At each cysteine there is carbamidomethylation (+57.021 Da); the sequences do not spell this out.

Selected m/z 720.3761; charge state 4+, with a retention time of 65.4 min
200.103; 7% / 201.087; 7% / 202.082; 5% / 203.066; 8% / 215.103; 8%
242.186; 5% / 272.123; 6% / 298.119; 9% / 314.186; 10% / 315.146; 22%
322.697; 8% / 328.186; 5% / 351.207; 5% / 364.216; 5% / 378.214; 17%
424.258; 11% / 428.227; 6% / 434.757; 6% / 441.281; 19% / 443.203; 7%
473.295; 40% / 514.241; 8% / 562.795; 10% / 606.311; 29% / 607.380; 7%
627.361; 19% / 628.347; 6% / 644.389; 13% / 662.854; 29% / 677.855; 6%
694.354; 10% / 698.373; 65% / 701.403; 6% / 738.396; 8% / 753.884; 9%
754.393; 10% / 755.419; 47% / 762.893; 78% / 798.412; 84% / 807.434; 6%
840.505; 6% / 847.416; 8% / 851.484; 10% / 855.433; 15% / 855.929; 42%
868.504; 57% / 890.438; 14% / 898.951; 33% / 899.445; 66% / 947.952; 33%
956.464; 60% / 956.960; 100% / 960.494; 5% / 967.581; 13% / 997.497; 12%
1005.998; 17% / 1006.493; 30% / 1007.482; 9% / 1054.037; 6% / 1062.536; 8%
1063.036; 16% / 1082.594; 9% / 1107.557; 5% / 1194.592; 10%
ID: KIAQWQLVDSNAEALSFFELDAARR - confident, 99%
Molecular formula: C129H200N36O39
Calculated mass: 2877.4773 Da
Precursor error: -0.7 ppm
Backbone bonds with an ion: 16 of 24
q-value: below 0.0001
Protein's organism: Caulobacter vibrioides
Observed mass: 2877.475 Da
Residues whose order the peaks leave open: K1-I2, A3-Q4, F17-E19, L20-D21, A22-R25
Ions assigned:
y4 473.295
y6 701.403
y6++ 351.207
y9++ 562.795
y10++ 606.311
y11++ 662.854
y12++ 698.373
y13++ 762.893
y14++ 798.412
y15++ 855.433
y16++ 898.951
y17++ 956.464
y18++ 1005.998
y19++ 1062.536
b2 242.186
b4 441.281
b5 627.361
b5++ 314.186
b6 755.419
b6++ 378.214
b7 868.504
b7++ 434.757
b8 967.581
b9 1082.594
b12++ 677.855
y8-NH3 960.494
y9-NH3 1107.557
y10-NH3 1194.592
y13-H2O++ 753.884
y16-NH3++ 890.438
y17-NH3++ 947.952
b4-NH3 424.258
b6-NH3 738.396
b7-NH3 851.484
a7 840.505
internal AQ 200.103
internal AE 201.087
internal SN 202.082
internal DS 203.066
internal VD 215.103
internal AEA 272.123
internal QW 315.146
internal LVD 328.186
internal WQL 428.227
internal QWQ 443.203
internal AQWQ 514.241
y16++ iso1 899.445
y17++ iso1 956.960
y18++ iso1 1006.493
y19++ iso1 1063.036

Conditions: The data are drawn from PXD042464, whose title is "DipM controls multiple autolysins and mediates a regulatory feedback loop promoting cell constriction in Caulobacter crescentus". Organism(s): Caulobacter vibrioides. Experimental condition: strain: NA1000 derivative; material: cells; extract: anti-FLAG co-immunoprecipitation after formaldehyde crosslinking. Protease used: trypsin. Instrument used: Q Exactive Plus. Fragmentation used: HCD.